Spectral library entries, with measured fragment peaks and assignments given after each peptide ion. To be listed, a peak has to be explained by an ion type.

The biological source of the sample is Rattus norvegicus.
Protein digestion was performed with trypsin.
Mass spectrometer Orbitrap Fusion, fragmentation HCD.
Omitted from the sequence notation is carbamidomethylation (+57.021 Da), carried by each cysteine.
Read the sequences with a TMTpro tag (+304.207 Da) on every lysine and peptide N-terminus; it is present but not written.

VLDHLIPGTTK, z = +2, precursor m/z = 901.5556
(305.214,54.9) tag ion
(366.177,11.8) internal LDH
(376.288,20.3) a1
(404.283,35.4) b1
(451.320,76.1) y1
(479.261,7.3) internal LDHL
(517.367,14.3) b2
(552.368,8.6) y2
(614.384,5.6) b3-H2O
(632.393,53.9) b3
(710.436,10.6) y4
(741.457,14.7) a4
(769.453,53.4) b4
(789.479,5.6) y5-H2O
(807.489,100.0) y5
(854.540,13.1) a5
(855.545,13.8) a5 13C
(882.536,38.4) b5
(920.572,15.5) y6
(967.625,6.1) a6
(995.619,36.3) b6
(996.623,43.5) b6 13C
Estimated confidence: 0.99

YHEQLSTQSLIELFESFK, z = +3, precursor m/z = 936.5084
(120.081,12.0) imm(F)
(201.123,5.1) internal LS
(243.134,11.4) internal IE
(249.123,5.7) internal FE-CO
(277.118,4.6) internal FE
(303.171,8.3) b2²⁺
(305.214,13.2) tag ion
(367.693,16.2) b3²⁺
(431.722,99.2) b4²⁺
(440.283,5.0) a1
(451.320,61.8) y1
(468.278,14.8) b1
(488.264,56.7) b5²⁺
(522.776,24.8) b6-H2O²⁺
(531.780,24.2) b6²⁺
(573.299,28.2) b7-H2O²⁺
(577.342,8.0) a2
(582.310,8.5) b7²⁺
(598.388,34.1) y2
(605.336,20.5) b2
(637.328,22.6) b8-H2O²⁺
(646.333,38.7) b8²⁺
(680.844,100.0) b9-H2O²⁺
(685.420,50.3) y3
(689.850,45.8) b9²⁺
(706.385,4.6) a3
(734.379,20.6) b3
(737.386,41.7) b10-H2O²⁺
(746.392,11.8) b10²⁺
(746.893,13.4) b10²⁺ 13C
(796.451,6.8) y4-H2O
(802.935,6.8) b11²⁺
(814.462,31.7) y4
(862.438,23.2) b4
(867.454,11.7) b12²⁺
(961.531,31.1) y5
(975.522,22.4) b5
(1062.552,8.7) b6
(1074.616,11.7) y6
(1145.583,4.6) b7-H2O
(1163.599,4.7) b7
(1203.657,11.1) y7
Estimated confidence: 0.99

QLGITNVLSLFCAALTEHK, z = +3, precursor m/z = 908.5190
(120.081,10.3) imm(F)
(294.693,15.3) y2²⁺
(305.215,33.4) tag ion
(433.274,31.1) b1
(451.320,100.0) y1
(457.275,33.1) y5-H2O²⁺
(466.280,31.1) y5²⁺
(546.358,22.0) b2
(588.379,87.3) y2
(603.379,24.8) b3
(608.823,15.8) y8-NH3²⁺
(716.462,70.4) b4
(717.421,26.6) y3
(817.510,17.9) b5
(818.469,52.7) y4
(931.553,73.8) b6
(1030.621,56.9) b7
(1073.626,31.4) y7
(1126.688,11.7) b8-NH3
(1143.706,22.7) b8
(1212.723,13.9) b9-H2O
(1230.728,15.6) b9
(1233.660,21.5) y8
(1380.721,20.6) y9
Estimated confidence: 0.99

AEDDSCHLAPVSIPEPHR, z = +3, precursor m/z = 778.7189
(175.119,43.2) y1
(223.155,7.0) internal HL-CO
(235.119,12.2) internal PH
(251.150,8.5) internal HL
(305.214,27.4) tag ion
(348.256,6.7) a1
(376.251,13.9) b1
(392.204,26.0) y3-NH3
(409.230,39.7) y3
(505.294,12.4) b2
(560.238,79.3) b7²⁺
(616.780,17.4) b8²⁺
(618.299,12.3) y5-NH3
(620.321,15.5) b3
(635.325,40.3) y5
(652.298,13.8) b9²⁺
(735.348,35.9) b4
(804.368,10.2) b5-H2O
(822.380,22.0) b5
(835.441,15.0) y7
(954.414,23.0) a6
(964.398,13.4) b6-H2O
(982.410,80.2) b6
(1014.538,7.7) y9-NH3
(1031.562,100.0) y9
(1102.599,50.0) y10
(1215.682,14.9) y11
(1216.686,15.7) y11 13C
(1400.654,14.4) b10
Estimated confidence: 0.99